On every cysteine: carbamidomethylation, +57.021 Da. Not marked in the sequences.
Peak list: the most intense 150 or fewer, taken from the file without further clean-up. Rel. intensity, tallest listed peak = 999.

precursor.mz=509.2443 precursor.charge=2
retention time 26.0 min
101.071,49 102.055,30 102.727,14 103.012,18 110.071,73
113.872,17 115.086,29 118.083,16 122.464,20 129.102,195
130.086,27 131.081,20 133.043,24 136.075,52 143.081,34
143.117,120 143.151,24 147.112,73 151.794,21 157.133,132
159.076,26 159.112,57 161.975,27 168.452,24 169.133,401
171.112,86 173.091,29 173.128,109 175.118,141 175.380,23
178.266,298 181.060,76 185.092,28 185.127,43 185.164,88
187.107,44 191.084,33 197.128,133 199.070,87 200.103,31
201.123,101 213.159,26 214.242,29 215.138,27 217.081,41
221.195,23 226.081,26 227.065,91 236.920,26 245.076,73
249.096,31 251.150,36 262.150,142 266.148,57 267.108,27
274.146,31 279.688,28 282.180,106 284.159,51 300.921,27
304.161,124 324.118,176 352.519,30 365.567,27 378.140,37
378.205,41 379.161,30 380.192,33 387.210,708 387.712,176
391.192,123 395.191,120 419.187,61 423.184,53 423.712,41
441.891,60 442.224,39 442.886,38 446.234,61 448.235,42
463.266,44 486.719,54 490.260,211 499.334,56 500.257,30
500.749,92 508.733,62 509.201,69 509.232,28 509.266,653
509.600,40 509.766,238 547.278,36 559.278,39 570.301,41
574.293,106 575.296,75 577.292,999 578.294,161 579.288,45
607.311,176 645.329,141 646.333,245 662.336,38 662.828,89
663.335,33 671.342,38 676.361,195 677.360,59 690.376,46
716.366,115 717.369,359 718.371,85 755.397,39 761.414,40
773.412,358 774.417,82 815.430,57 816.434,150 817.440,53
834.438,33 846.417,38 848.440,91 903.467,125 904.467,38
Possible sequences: {"EDPVSVESR": 0.99}
PTMs: none
Monoisotopic mass: 1016.4775 Da
Mass error: -3.3 ppm
Protein: G protein regulated inducer of neurite outgrowth 1 (GPRIN1, A0A096NAL5)
Peak labels: y1 +R = 175.12; y2 +S = 262.15; y3 +E = 391.19; y4 +V = 490.26; y5 +S = 577.29; y6 +V = 676.36; y7 +P = 773.41; y7²⁺ = 387.21; b2 +ED = 245.08; y5-H2O = 559.28; y7-H2O = 755.40; y7-H2O²⁺ = 378.21; b2-H2O = 227.07; b3-H2O = 324.12; b4-H2O = 423.18; a1 = 102.06; a2 = 217.08; int. PVS-H2O = 266.15; int. PVS = 284.16; y7²⁺ iso1 = 387.71; y5 iso1 = 578.29; y6 iso1 = 677.36; y7 iso1 = 774.42
Likely interfering peptide: LSVAAQEAAR/2 at m/z 508.28, with b2 = 201.12; y4 = 446.23; y5 = 574.29; y6 = 645.33; y7 = 716.37; y8 = 815.43

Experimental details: Sample details: organism: Papio (baboon). Enzymatic digestion was performed using trypsin. Mass spectrometer Orbitrap Fusion Lumos, fragmentation HCD.